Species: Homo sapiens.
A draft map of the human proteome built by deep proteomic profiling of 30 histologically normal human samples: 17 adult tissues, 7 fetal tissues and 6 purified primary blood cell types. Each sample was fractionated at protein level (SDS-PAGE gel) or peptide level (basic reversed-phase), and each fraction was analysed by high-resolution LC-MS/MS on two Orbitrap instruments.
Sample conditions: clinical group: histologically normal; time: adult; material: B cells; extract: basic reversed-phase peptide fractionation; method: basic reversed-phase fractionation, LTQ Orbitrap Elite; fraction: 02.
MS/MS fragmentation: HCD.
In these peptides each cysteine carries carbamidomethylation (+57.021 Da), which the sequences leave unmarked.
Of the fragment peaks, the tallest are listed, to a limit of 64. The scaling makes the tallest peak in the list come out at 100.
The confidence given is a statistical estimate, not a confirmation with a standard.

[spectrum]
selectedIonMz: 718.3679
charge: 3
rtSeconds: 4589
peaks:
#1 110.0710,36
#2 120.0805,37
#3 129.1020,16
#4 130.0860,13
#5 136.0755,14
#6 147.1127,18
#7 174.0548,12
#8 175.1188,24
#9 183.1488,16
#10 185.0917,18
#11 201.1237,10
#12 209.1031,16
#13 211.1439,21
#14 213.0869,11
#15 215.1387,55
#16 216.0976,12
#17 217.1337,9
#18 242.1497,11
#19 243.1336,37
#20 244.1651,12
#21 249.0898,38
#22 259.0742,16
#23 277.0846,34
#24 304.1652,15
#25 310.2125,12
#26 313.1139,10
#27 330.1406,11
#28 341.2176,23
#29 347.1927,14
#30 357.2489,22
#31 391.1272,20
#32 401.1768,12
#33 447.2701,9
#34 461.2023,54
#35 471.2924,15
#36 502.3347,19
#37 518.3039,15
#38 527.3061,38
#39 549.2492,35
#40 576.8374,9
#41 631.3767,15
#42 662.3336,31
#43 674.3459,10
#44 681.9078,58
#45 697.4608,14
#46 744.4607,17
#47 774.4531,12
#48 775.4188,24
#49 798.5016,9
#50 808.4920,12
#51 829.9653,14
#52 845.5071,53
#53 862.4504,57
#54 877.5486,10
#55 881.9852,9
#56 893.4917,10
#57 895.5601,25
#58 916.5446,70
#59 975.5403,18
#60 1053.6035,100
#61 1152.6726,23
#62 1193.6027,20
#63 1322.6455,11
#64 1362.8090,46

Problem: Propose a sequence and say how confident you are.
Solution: M(+15.99)ENSQNAPLVHATLETLLR (good)

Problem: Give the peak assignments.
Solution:
mz,ion
1053.6035,y9
916.5446,y8
681.9078,y12(2+)
215.1387,internal-TL
845.5071,y7
1362.8090,y12
249.0898,a2
527.3061,y9(2+)
243.1336,internal-LE
110.0710,imm(H)
277.0846,b2
175.1188,y1
1152.6726,y10
211.1439,internal-PL
391.1272,b3
502.3347,y4
744.4607,y6
183.1488,internal-PL-28
209.1031,internal-HA
259.0742,b2-18
631.3767,y5
518.3039,y9-18(2+)
829.9653,y15-17(2+)
774.4531,y14(2+)
310.2125,internal-PLV
216.0976,internal-SQ
401.1768,internal-SQNA
213.0869,b2-64
330.1406,internal-NSQ
881.9852,y16(2+)
447.2701,internal-PLVH
576.8374,y10(2+)

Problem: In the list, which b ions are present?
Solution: b2 and b3.

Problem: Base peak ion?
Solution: For m/z 1053.6035, the assignment is y9: the last 9 residues (HATLETLLR), charge 1+.

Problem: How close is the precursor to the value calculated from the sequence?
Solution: Error -5.9 ppm vs. calculated m/z 718.3722.

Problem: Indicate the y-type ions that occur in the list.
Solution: y1, y4, y5, y6, y7, y8, y9, y10, y12, y14 and y16.